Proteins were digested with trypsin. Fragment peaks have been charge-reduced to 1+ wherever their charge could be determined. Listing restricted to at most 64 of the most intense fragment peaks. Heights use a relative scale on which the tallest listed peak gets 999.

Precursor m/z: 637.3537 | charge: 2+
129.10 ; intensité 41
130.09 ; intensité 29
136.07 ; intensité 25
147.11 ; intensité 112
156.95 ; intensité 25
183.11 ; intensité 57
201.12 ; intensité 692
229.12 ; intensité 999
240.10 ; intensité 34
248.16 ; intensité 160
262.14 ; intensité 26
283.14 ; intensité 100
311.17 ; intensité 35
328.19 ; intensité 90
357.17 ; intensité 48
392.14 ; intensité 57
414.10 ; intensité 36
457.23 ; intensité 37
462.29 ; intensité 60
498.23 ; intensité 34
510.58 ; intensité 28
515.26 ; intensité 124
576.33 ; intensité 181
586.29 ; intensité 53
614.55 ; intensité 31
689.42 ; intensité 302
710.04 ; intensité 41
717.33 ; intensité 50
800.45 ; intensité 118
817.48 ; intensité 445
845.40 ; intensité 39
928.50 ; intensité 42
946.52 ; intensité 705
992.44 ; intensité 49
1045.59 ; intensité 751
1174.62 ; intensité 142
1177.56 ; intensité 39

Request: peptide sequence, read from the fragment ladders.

The precursor appears at m/z 637.3537 with charge 2+; its neutral mass is 1272.693 Da.

y ladder (C-terminus first), start = water + proton (19.018):
y1 147.11: +128.09 = K
y2 248.16: +101.05 = T
y4 462.29: +214.13 = maybe L/I + T; order not shown
y5 576.33: +114.04 = N
y6 689.42: +113.09 = L/I
y7 817.48: +128.06 = Q
y8 946.52: +129.04 = E
y9 1045.59: +99.07 = V
y10 1174.62: +129.03 = E
From: last y ion; to: whole peptide (MH+); difference: 99.08 = V

Here is the b series, read from the N-terminus and starting from a proton (1.007):
b2 229.12: +228.11 = maybe D + L/I, or E + V, or M + P; order not shown
b3 328.19: +99.07 = V
b4 457.23: +129.04 = E

From these steps alone: VEVEQLN<gap 214.13>TK. L stands for leucine or isoleucine, which have the same mass.

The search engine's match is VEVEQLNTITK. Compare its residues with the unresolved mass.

- TI: calculated 214.132, observed 214.13
The peptide's calculated mass is 1272.693 Da.

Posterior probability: 0.99
Ion assignments: 129.10 -> y(1)-H2O, 130.09 -> y(1)-NH3, 147.11 -> y(1), 201.12 -> a(2), 229.12 -> b(2), 248.16 -> y(2), 328.19 -> b(3), 357.17 -> internal-VEQ, 457.23 -> b(4), 462.29 -> y(4), 576.33 -> y(5), 689.42 -> y(6), 800.45 -> y(7)-NH3, 817.48 -> y(7), 928.50 -> y(8)-H2O, 946.52 -> y(8), 1045.59 -> y(9), 1174.62 -> y(10)